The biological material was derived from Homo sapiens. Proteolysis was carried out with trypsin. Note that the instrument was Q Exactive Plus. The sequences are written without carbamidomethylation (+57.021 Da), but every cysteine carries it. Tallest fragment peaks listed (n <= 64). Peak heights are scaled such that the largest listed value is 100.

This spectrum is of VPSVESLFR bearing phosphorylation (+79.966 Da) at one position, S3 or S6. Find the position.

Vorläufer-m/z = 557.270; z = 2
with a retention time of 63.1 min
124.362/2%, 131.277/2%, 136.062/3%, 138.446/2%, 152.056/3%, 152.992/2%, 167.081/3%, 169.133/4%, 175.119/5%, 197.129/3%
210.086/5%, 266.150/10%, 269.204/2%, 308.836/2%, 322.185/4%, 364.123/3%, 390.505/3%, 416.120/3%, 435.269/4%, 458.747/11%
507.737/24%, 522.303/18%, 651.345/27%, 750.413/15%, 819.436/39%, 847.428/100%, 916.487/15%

The location is S3: VPS(ph)VESLFR. The assignment to S3 agrees with y4 at 522.303, y5 at 651.345 and y6 at 750.413, while the assignment to S6 does not.

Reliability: secure
Fragment assignments:
m/z 169.133: a2
m/z 175.119: y1
m/z 197.129: b2
m/z 266.150: b3-H3PO4
m/z 322.185: y2
m/z 364.123: b3
m/z 435.269: y3
m/z 458.747: y8-H3PO4^2
m/z 507.737: y8^2
m/z 522.303: y4
m/z 651.345: y5
m/z 750.413: y6
m/z 819.436: y7-H3PO4
m/z 916.487: y8-H3PO4